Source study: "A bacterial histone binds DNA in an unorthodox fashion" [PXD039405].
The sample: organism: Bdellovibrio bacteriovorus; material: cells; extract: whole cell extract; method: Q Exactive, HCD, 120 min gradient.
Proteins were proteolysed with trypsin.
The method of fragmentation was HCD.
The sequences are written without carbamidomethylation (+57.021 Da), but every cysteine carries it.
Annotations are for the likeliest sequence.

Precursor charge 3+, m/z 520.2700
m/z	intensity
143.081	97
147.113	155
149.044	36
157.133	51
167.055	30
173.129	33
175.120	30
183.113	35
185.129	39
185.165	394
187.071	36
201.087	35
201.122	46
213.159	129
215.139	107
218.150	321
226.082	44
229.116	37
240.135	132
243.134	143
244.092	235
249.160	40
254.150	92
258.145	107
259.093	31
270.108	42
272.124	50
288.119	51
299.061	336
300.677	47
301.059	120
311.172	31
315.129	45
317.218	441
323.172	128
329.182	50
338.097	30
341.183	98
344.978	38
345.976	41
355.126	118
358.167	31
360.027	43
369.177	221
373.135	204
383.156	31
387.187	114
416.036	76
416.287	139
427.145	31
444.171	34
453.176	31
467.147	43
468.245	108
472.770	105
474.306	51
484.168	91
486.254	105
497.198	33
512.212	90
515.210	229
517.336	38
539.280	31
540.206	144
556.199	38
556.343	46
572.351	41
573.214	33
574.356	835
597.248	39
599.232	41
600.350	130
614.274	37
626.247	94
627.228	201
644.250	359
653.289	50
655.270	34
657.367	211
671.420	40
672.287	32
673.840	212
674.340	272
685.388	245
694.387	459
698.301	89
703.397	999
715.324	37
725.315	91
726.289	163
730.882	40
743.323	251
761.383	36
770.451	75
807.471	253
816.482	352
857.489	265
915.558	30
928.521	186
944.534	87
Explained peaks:
ion	m/z
b2	143.081
y1	147.113
VI-CO internal	185.165
EG internal	187.071
AE internal	201.087
y2-NH3	201.122
VI internal	213.159
IE-CO internal	215.139
y2	218.150
EN-H2O internal	226.082
EV internal	229.116
GTV-H2O internal	240.135
IE internal	243.134
EN internal	244.092
GTV internal	258.145
EE internal	259.093
EGT-H2O internal	270.108
b3	272.124
EGT internal	288.119
AEN internal	315.129
y3	317.218
ENE-H2O internal	355.126
ENE internal	373.135
EGTV internal	387.187
y4	416.287
AENE internal	444.171
b5-H2O	497.198
b5	515.210
y5	517.336
y6-H2O	556.343
y6	574.356
b6-H2O	626.247
b6-NH3	627.228
b6	644.250
y7-H2O	685.388
y7	703.397
a7	715.324
b7-H2O	725.315
b7-NH3	726.289
b7	743.323
y8	816.482
y9	915.558
Likeliest peptide: AAENEEVIEGTVVAK (0.99)
Modified residues: none
Intensity explained: 58%
Observed mass: 1557.788 Da
Stretches of unproven order: N4-E5